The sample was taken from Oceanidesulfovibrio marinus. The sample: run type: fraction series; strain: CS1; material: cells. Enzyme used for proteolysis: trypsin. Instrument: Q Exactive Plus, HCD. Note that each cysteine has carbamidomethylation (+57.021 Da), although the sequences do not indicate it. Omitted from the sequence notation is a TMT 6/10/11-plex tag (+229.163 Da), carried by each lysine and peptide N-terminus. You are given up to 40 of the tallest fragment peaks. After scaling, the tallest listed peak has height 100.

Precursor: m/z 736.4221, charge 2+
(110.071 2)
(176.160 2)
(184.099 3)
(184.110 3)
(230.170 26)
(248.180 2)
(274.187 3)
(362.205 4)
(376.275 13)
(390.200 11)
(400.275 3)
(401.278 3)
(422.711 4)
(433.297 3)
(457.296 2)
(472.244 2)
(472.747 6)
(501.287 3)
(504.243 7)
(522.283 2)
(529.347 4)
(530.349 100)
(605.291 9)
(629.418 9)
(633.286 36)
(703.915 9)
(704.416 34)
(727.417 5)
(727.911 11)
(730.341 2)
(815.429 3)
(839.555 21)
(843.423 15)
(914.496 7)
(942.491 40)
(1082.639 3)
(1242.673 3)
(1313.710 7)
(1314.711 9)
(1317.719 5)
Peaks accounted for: 530.349: y3; 942.491: b6; 633.286: b3; 230.170: tag ion; 839.555: y6; 843.423: b5; 376.275: y1; 727.911: prec-NH3 2+; 390.200: b1; 605.291: a3; 629.418: y4; 504.243: b2; 914.496: a6; 727.417: prec-H2O 2+; 362.205: a1; 815.429: a5; 433.297: y2; 1082.639: y8; 730.341: b4
Sequence: CNEPLVPGK (0.99)
Modifications: only the fixed ones; Elemental formula: C59[13C]8H112N14[15N]2O18S; Calculated mass: 1470.8270 Da; Explained intensity: 74%; Backbone bonds with an ion: 8 of 8; Order not fixed by the main ion series: none